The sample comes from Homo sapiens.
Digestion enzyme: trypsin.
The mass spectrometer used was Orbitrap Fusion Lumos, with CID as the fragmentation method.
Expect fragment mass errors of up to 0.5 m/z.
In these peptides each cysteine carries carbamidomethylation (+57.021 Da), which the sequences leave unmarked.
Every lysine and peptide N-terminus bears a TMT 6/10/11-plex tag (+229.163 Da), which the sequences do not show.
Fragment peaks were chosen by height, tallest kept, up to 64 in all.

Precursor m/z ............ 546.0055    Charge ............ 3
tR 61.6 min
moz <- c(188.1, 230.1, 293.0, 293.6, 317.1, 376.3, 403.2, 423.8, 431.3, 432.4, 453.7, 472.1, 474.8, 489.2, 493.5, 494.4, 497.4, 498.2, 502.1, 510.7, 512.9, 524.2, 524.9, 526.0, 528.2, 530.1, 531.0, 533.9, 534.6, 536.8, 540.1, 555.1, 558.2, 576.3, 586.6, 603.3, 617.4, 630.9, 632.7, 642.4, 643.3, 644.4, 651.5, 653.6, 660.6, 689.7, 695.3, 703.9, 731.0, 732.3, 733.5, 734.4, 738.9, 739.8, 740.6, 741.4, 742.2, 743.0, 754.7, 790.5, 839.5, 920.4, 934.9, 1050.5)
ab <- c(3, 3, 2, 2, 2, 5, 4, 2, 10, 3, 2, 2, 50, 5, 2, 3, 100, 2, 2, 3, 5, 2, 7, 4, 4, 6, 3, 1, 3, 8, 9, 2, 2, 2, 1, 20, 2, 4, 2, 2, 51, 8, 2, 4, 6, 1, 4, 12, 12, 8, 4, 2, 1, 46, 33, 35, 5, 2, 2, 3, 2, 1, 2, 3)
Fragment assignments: 376.3: y1, 423.8: y3^2, 497.4: y4^2, 603.3: y6^2, 660.6: y7^2, 431.3: b2, 528.2: b3, 643.3: b4, 790.5: b5, 630.9: b7^2, 403.2: a2, 540.1: precursor-18^3, 432.4: b2+i, 644.4: b4+i
ID: SNPDFLKK - near certain, 99%
PTMs: only the fixed ones
Calculated monoisotopic mass: 1634.9964 Da
Precursor mass error: -1.1 ppm
Source protein: Myosin phosphatase Rho-interacting protein (MPRIP, Q6WCQ1)
Organism: Homo sapiens
Observed mass: 1634.995 Da
Order taken from the database: L6-K7